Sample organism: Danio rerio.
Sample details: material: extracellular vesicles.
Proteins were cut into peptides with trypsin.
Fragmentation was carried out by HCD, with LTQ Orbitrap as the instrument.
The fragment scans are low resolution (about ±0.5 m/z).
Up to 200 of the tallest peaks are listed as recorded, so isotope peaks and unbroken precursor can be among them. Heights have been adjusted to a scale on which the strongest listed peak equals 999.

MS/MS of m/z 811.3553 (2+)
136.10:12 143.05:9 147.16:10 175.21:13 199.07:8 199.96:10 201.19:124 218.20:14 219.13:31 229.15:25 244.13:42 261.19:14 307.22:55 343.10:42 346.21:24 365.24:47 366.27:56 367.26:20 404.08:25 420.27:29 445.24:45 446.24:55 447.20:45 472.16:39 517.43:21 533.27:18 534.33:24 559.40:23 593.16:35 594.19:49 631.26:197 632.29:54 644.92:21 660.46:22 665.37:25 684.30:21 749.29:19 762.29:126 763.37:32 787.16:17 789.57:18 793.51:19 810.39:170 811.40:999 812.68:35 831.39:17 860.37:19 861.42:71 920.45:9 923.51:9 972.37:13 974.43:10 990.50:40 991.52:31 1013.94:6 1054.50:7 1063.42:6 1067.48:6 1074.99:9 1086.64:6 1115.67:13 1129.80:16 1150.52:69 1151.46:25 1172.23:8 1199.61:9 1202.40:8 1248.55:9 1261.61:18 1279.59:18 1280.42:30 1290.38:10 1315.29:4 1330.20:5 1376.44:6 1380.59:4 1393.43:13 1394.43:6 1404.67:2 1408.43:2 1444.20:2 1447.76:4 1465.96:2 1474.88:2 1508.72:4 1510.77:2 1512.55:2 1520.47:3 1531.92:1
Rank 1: DINEC[Carbamidomethyl]EVMPNLC[Carbamidomethyl]K
Conf.: secure
Modifications: carbamidomethylation on C5 and carbamidomethylation on C12; Elemental formula: C65H108N18O24S3; Calculated mass: 1620.6946 Da; Mass error: +0.9 ppm; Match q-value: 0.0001; Neutral mass: 1620.696 Da; Residues whose order the peaks leave open: D1-I2
Peak identities: 147.16 (y1+); 201.19 (a2+); 229.15 (b2+); 307.22 (y2+); 343.10 (b3+); 420.27 (y3+); 472.16 (b4+); 534.33 (y4+); 631.26 (y5+); 762.29 (y6+); 763.37 (y6+ isotope); 860.37 (b7+); 861.42 (y7+); 972.37 (y8-H2O+); 974.43 (b8-NH3+); 990.50 (y8+); 1150.52 (y9+); 1151.46 (y9+ isotope); 1202.40 (b10+); 1261.61 (y10-H2O+); 1279.59 (y10+); 1376.44 (y11-NH3+); 1393.43 (y11+); 1394.43 (y11+ isotope)